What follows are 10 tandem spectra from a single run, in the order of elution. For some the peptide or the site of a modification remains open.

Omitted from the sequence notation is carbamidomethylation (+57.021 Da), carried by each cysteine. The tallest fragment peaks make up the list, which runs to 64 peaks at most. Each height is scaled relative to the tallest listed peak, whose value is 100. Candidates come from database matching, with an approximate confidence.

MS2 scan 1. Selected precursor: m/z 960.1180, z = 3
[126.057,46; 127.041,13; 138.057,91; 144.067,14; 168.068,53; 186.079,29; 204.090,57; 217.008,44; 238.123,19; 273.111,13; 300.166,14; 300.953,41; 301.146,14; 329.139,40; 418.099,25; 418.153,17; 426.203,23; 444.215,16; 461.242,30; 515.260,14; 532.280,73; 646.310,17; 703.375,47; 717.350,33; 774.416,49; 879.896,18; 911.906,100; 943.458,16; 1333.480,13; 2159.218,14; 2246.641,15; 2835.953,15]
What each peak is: none
Ranked matches: unknown

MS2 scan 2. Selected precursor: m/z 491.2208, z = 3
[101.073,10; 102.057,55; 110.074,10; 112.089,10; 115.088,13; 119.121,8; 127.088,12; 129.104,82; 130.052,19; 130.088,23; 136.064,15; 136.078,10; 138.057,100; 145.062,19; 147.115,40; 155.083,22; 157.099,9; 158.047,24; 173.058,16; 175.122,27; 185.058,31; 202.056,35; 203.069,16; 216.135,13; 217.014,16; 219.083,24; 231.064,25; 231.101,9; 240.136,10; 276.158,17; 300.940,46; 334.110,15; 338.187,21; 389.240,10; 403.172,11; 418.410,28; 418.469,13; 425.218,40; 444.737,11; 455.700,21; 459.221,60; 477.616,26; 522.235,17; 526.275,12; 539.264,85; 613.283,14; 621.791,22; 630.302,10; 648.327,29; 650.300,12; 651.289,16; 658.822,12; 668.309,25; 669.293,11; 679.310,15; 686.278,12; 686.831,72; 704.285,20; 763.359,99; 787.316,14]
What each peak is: 175.12: y1; 338.19: y2; 425.22: y3; 539.26: y4; 668.31: y5; 621.79: y10++; 679.31: y11++; 522.24: y4-NH3; 650.30: y5-H2O; 613.28: y10-NH3++; 686.28: b6-NH3; 787.32: b7-NH3; 102.06: E immonium; 112.09: R-NH3 immonium; 136.08: Y immonium
Ranked matches:
1. NDSKEETENSYR, 0.98

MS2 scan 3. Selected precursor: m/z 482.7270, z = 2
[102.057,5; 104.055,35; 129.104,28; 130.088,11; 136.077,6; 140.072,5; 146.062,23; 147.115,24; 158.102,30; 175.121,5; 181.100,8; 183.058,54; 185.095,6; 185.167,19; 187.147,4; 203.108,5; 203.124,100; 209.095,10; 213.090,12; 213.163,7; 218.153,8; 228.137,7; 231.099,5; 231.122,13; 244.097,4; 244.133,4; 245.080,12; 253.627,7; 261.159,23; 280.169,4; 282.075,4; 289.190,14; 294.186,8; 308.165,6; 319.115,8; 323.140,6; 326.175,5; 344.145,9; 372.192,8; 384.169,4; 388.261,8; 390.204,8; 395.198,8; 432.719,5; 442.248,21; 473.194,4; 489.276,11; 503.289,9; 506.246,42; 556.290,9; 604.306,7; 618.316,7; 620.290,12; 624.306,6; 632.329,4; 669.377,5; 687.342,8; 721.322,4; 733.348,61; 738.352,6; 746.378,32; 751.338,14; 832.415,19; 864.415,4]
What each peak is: 147.12: y1; 294.19: y2; 624.31: y5; 738.35: y6; 130.09: y1-NH3; 721.32: y6-NH3; 209.10: b2-H2O; 323.14: b3-H2O; 102.06: a1
Ranked matches:
1. EPNSNEFK, 0.70

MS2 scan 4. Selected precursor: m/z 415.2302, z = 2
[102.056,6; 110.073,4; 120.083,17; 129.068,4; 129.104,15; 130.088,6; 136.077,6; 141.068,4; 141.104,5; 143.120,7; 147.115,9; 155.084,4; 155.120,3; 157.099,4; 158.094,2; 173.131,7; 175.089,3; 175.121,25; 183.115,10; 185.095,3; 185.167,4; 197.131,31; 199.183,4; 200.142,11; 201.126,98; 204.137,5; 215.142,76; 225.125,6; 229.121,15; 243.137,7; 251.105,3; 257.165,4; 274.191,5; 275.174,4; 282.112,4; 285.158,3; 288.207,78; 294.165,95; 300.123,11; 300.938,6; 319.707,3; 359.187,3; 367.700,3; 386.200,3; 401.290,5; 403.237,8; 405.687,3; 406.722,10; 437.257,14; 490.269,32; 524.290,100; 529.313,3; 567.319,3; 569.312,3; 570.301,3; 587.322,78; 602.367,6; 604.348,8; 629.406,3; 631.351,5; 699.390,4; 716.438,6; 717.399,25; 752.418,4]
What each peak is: 175.12: y1; 288.21: y2; 403.24: y3; 490.27: y4; 587.32: y5; 294.17: y5++; 243.14: b2; 158.09: y1-NH3; 569.31: y5-H2O; 570.30: y5-NH3; 285.16: y5-H2O++; 225.13: b2-H2O; 102.06: a1; 215.14: a2; 157.10: internal PS-CO; 185.10: internal PS; 201.13: internal DI-CO; 229.12: internal DI; 282.11: internal PSD-H2O; 300.12: internal PSD
Ranked matches:
1. ELPSDIR, 0.80

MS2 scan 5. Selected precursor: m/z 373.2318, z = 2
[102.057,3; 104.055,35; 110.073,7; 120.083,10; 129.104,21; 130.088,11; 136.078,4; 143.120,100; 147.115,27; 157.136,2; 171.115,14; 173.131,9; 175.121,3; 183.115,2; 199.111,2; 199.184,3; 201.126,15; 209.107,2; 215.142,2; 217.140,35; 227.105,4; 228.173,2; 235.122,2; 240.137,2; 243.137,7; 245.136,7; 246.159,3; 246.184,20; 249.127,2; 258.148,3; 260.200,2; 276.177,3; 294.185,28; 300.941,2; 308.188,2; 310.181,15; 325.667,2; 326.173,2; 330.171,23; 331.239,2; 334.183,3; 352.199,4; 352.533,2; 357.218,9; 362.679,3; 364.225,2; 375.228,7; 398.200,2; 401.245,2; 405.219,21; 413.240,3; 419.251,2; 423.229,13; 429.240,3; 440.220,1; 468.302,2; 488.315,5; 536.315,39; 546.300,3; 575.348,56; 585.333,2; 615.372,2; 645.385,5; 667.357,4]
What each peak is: 147.12: y1; 246.18: y2; 375.23: y3; 488.32: y4; 575.35: y5; 171.12: b2; 258.15: b3; 129.10: y1-H2O; 130.09: y1-NH3; 228.17: y2-H2O; 357.22: y3-H2O; 240.14: b3-H2O; 143.12: a2; 364.23: prec-H2O++; 173.13: internal IS-CO; 183.12: internal IS-H2O; 201.13: internal IS; 215.14: internal LE-CO; 243.14: internal LE; 330.17: internal SLE; 429.24: internal SLEV; 102.06: E immonium
Ranked matches:
1. GISLEVK, 0.85

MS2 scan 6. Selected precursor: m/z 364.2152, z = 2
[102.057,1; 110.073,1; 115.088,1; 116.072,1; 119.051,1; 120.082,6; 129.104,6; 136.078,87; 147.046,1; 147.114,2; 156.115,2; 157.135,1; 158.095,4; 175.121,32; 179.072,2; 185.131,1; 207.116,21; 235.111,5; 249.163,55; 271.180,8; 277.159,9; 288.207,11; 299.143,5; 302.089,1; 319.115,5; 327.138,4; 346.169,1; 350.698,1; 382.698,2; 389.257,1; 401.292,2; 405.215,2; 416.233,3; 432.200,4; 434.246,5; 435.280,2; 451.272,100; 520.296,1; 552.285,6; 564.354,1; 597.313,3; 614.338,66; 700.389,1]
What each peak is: none
Ranked matches: unidentified

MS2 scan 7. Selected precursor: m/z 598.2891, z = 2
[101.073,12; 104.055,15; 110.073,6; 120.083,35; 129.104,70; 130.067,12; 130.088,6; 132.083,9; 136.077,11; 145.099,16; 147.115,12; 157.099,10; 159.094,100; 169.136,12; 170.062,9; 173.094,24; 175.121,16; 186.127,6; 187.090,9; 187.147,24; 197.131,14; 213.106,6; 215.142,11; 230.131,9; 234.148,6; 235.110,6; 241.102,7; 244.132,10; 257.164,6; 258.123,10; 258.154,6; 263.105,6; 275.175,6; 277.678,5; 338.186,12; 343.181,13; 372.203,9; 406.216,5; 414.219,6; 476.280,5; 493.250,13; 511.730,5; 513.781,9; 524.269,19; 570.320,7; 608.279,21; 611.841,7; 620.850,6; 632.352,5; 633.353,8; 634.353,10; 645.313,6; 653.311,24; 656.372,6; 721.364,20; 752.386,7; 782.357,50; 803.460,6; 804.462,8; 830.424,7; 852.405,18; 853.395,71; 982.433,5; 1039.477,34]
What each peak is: none
Ranked matches: unassigned

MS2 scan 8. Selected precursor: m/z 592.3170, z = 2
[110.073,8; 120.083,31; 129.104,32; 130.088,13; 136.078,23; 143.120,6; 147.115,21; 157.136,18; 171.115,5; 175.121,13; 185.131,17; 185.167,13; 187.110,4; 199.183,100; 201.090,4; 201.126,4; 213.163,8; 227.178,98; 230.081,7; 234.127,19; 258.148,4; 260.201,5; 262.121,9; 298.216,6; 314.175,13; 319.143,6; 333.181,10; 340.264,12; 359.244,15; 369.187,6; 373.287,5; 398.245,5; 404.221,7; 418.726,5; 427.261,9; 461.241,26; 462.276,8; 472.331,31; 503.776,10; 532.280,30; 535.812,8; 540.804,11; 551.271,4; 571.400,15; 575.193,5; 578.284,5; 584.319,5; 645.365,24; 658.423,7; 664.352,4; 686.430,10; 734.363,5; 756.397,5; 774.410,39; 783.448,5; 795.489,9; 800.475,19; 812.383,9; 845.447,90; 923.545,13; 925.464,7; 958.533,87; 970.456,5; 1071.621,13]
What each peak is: none
Ranked matches: no confident match

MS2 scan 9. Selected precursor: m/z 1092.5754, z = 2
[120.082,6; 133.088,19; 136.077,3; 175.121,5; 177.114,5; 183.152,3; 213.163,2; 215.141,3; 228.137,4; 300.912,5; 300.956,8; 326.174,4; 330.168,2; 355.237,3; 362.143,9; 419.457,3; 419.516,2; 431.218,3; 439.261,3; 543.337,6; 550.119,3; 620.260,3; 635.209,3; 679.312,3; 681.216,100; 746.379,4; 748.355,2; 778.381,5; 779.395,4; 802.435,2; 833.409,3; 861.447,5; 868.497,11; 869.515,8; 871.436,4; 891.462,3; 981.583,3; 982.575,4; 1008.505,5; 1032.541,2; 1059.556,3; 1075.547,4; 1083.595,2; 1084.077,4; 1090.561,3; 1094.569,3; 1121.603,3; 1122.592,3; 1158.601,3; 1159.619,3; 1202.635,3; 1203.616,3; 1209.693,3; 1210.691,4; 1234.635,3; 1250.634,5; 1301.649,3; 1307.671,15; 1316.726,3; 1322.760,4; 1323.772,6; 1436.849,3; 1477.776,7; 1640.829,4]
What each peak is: 175.12: y1; 1307.67: y11; 1477.78: y13; 1640.83: y14; 215.14: b2; 431.22: b4; 746.38: b7-H2O; 136.08: Y immonium
Ranked matches:
1. TLTDLYGIGPWTANYVLMR, 0.90

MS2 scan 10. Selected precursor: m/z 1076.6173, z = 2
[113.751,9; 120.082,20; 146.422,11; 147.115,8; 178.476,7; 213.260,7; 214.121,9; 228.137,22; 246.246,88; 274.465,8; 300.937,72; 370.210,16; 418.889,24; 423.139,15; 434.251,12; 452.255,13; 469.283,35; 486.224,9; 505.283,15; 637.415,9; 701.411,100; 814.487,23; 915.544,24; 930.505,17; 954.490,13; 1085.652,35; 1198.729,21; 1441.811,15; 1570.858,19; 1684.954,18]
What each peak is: 147.12: y1; 434.25: y4; 505.28: y5; 701.41: y7; 814.49: y8; 915.54: y9; 1085.65: y11; 1198.73: y12; 1441.81: y14; 1570.86: y15; 370.21: b4; 469.28: b5; 954.49: b9; 452.26: b5-NH3; 214.12: internal NV; 228.14: internal LN; 486.22: internal LENE
Ranked matches:
1. AALNVLENELGLTIPVAGMVK, 0.99

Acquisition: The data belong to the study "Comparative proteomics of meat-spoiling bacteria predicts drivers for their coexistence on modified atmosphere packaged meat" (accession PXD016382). Sample conditions: material: bacterial cells; medium: meat simulation medium; time: exponential growth phase. Digestion protease: trypsin. Fragmentation was carried out by HCD, with Q Exactive HF-X as the instrument.